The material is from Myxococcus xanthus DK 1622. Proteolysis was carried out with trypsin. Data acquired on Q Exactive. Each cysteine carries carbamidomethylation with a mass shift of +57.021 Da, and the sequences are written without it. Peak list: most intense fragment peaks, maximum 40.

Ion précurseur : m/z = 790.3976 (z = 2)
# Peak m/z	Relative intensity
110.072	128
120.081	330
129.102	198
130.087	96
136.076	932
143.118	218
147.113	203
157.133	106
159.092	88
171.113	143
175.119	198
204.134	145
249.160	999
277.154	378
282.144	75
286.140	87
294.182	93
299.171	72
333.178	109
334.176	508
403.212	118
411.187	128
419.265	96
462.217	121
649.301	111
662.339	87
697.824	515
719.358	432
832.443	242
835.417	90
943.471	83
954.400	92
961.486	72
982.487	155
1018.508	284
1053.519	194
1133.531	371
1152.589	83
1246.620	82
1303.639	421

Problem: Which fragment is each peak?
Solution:
y1 +K: 147.11
y2 +G: 204.13
y3 +E: 333.18
y4 +E: 462.22
y6 +SL: 662.34
y7 +G: 719.36
y8 +I: 832.44
y9 +E: 961.49
y10 +G: 1018.51
y11 +D: 1133.53
y12 +L: 1246.62
y13 +G: 1303.64
b2 +YL: 277.15
b3 +G: 334.18
y1-18: 129.10
y1-17: 130.09
y9-18: 943.47
a2: 249.16
internal LG-28: 143.12
internal LG: 171.11
internal GLD: 286.14
immonium Y: 136.08

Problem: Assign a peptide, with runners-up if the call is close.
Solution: YLGLDGEIGSLEEGK
Match confidence: very strong, 99%
Could also be: none in contention

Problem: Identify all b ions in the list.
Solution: b2 and b3.

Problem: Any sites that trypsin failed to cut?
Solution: None were missed.

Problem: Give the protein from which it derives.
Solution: WD40-like repeat/amidohydrolase domain protein (MXAN_0075, Q1DG65), residues 970 to 984.